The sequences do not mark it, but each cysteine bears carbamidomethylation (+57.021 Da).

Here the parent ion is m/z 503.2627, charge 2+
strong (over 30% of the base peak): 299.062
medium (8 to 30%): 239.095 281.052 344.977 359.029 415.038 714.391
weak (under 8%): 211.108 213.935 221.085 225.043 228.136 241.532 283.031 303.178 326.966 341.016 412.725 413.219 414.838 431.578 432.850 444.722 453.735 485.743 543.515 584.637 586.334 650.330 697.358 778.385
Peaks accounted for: 303.178 -> y2 | 650.330 -> y4 | 778.385 -> y5 | 453.735 -> y6++ | 228.136 -> b2 | 586.334 -> y4-CH4SO | 714.391 -> y5-CH4SO | 211.108 -> b2-NH3
Candidate: VQQM[Oxidation]K[Lactyl]QR
Match probability: 40%
Alternative assignments: other 60%

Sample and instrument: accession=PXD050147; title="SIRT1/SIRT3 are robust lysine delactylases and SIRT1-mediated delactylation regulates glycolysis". The sample derives from Homo sapiens. Experimental condition: strain: HepG2; material: cells; health: hepatoblastoma; genotype: wild type; extract: lysine lactylation peptide enrichment (pan anti-Kla). The proteins underwent trypsin digestion. Acquired on Q Exactive HF with HCD.